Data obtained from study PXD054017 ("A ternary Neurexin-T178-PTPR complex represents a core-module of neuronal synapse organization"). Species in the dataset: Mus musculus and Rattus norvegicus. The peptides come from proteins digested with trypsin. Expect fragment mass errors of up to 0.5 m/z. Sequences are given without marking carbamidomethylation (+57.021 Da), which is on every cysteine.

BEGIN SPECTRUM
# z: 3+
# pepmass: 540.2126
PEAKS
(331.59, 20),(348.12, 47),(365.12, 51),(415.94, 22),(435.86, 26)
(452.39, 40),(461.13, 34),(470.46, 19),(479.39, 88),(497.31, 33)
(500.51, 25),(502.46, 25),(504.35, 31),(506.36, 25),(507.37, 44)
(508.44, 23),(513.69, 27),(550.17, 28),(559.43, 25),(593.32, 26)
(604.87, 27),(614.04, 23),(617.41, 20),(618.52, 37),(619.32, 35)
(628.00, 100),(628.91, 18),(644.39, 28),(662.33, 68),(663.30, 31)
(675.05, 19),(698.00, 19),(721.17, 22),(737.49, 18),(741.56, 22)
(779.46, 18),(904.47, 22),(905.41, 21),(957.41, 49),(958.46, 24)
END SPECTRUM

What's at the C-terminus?
It is cysteine (C).

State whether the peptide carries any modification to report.
No, there is none to report.

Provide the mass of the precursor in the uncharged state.
Mass (neutral) 1617.616 Da, computed as (m/z − 1.00728) × 3.

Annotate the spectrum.
| m/z | ion |
|---|---|
| 365.12 | y2 |
| 617.41 | y4 |
| 957.41 | y7 |
| 479.39 | y7^2 |
| 698.00 | y10^2 |
| 741.56 | y11^2 |
| 662.33 | b5 |
| 331.59 | b5^2 |
| 559.43 | b9^2 |
| 628.00 | b10^2 |
| 721.17 | b11^2 |
| 644.39 | b5-18 |
| 663.30 | b5 13C |
| 958.46 | y7 13C |

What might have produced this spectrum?
HSYHHPDQDHWC
P(correct): 99%